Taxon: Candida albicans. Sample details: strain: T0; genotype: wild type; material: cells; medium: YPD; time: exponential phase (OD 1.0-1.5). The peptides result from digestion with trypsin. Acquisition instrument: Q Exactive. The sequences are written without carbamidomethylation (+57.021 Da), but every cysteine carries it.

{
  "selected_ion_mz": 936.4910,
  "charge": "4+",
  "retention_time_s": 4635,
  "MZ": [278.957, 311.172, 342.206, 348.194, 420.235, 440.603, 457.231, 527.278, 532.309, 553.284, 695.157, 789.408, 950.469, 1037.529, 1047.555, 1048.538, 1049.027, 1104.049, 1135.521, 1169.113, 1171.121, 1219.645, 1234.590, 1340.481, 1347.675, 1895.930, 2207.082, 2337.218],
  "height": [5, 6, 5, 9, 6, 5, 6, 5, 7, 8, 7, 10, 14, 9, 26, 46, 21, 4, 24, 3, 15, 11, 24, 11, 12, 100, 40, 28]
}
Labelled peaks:
  527.278 y5
  789.408 y7 +VY
  1135.521 y11
  1234.590 y12 +V
  1347.675 y13 +I
  1895.930 y18
  1048.538 y20^2+ +SL
  2337.218 y22 +IQ
  1169.113 y22^2+
  348.194 b3 +YAI
  2207.082 y21-NH3
  1104.049 y21-NH3^2+
Suggested sequence: YAIALSSGSATTALVIQSLPINSHIVSSGDVYGGTHR
Confidence: 0.90
Could also be: none close
Chemical formula: C164H264N46O54 | Monoisotopic mass: 3741.9326 Da | Error: +0.6 ppm | Explained intensity: 65% | Protein: cystathionine gamma-lyase (CYS3, Q5A362) | Residues: 76-112 | Neutral mass: 3741.935 Da | Order taken from the database: Y1-I3, A4-V15, I16-Q17, S18-L19, P20-H24, S27-D30, V31-Y32, G33-R37